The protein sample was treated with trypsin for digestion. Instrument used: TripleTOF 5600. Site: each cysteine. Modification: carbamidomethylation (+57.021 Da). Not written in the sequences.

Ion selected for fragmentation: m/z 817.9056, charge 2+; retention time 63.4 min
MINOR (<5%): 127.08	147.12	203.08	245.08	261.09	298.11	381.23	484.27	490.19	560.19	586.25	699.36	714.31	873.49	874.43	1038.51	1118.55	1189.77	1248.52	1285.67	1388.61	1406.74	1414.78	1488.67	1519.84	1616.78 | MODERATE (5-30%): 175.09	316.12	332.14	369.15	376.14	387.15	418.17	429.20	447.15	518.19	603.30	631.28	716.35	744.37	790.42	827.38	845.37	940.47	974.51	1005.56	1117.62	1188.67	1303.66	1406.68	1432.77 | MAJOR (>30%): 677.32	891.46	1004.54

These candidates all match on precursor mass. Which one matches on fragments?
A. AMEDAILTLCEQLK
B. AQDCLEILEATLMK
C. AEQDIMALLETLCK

Option A. The b and y ions that match come to 11 for A, 1 for B and 1 for C.

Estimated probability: 0.99
Ions assigned:
y1	147.12
int ED	245.08
int ME	261.09
b4	447.15
b5	518.19
b6	631.28
y5	677.32
b7	744.37
y6	790.42
b8-H2O	827.38
y7-NH3	874.43
y7	891.46
b9-H2O	940.47
y8	1004.54
y9	1117.62
y10	1188.67
y11-H2O	1285.67